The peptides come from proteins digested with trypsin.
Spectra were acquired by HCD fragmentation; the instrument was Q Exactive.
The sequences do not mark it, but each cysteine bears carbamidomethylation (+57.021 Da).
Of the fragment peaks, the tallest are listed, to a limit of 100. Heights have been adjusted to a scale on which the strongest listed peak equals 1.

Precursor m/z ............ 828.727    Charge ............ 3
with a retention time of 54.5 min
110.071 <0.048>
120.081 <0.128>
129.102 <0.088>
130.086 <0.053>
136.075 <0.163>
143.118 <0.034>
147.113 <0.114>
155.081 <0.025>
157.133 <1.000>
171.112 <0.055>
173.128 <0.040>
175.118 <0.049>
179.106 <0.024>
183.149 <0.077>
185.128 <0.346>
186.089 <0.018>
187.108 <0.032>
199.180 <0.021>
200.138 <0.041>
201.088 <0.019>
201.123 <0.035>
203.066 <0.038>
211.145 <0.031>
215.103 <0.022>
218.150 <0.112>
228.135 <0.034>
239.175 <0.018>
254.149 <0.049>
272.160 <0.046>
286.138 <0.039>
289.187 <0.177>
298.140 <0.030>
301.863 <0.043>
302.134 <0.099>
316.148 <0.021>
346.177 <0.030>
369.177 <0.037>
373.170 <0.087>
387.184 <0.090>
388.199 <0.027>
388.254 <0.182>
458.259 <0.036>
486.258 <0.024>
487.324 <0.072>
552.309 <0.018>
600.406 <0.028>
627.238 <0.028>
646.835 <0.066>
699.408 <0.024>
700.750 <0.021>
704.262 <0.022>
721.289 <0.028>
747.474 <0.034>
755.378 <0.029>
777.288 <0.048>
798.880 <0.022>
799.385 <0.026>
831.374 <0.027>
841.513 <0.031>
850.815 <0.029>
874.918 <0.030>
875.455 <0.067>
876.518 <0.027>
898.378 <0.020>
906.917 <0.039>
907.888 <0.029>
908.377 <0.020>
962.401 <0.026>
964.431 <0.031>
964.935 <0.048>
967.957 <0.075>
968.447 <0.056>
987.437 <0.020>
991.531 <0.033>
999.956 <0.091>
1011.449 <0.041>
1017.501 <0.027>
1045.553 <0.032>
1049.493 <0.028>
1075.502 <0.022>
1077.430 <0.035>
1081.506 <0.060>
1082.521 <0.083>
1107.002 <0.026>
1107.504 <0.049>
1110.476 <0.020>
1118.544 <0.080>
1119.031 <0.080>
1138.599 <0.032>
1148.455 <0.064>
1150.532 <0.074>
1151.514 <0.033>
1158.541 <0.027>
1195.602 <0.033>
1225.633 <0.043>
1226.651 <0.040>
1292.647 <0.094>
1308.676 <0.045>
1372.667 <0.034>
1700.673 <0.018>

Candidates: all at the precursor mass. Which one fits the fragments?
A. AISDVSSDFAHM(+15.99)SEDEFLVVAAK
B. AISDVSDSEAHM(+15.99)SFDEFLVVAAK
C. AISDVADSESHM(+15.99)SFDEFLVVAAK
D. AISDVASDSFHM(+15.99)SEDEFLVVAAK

C, sequence AISDVADSESHM(+15.99)SFDEFLVVAAK. The b and y ion matches total 17 for A, 21 for B, 24 for C and 18 for D.

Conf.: near certain
Fragment ions: a2 at 157.133, b2 at 185.128, y4 at 388.254, y3 at 289.187, immonium F at 120.081, y1 at 147.113, y2 at 218.150, internal SDV at 302.134, y18(2+) at 999.956, b4 at 387.184, y1-H2O at 129.102, internal SDVA at 373.170, y18-CH4SO(2+) at 967.957, y21(2+) at 1150.532, y5 at 487.324, internal VA at 171.112, y1-NH3 at 130.086, y20(2+) M+1 at 1107.504, b3-H2O at 254.149, immonium H at 110.071, y17(2+) M+1 at 964.935, b3 at 272.160, y12-CH4SO at 1308.676, y11 at 1225.633, y2-H2O at 200.138, internal DVA at 286.138, y16(2+) at 906.917, internal SD at 203.066, b4-H2O at 369.177, a5 at 458.259, y2-NH3 at 201.123, y7 at 747.474, internal VA-CO at 143.118, y12 at 1372.667, y9 at 991.531, y10 at 1138.599, internal DV-CO at 187.108, y17(2+) at 964.431, internal ISD-H2O at 298.140, y13(2+) at 755.378, y6 at 600.406, y19(2+) at 1049.493, y8 at 876.518, y20(2+) at 1107.002, y14(2+) M+1 at 799.385, b5 at 486.258, y14(2+) at 798.880, internal DV at 215.103, internal ISD at 316.148